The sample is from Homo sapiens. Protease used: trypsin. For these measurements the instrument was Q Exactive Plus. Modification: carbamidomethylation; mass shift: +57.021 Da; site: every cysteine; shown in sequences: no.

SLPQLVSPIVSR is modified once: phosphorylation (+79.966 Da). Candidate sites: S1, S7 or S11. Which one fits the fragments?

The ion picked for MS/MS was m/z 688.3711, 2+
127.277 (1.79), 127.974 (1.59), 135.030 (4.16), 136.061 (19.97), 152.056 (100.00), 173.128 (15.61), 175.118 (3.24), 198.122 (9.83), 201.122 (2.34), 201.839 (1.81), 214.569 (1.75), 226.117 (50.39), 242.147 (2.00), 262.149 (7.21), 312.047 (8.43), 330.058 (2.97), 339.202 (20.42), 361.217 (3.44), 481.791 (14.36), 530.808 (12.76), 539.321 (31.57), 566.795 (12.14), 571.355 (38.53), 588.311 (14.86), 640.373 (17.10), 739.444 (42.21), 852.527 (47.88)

What is seen for y2 at 262.149, y3 at 361.217 and y5 at 571.355 fits S7 and does not fit S11. The signal assigned to b2 at 201.122 and y10^2+ at 588.311 is compatible with S7 and not with S1. The site is S7, that is, SLPQLVS(ph)PIVSR.

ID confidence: 99%
Identified fragments: a2 = 173.128 | y1 = 175.118 | int PQ-CO = 198.122 | b2 = 201.122 | int PQ = 226.117 | int QL = 242.147 | y2 = 262.149 | int LPQ = 339.202 | y3 = 361.217 | b5 = 539.321 | y5 = 571.355 | y10^2+ = 588.311 | y6-H3PO4 = 640.373 | y7-H3PO4 = 739.444 | y8-H3PO4 = 852.527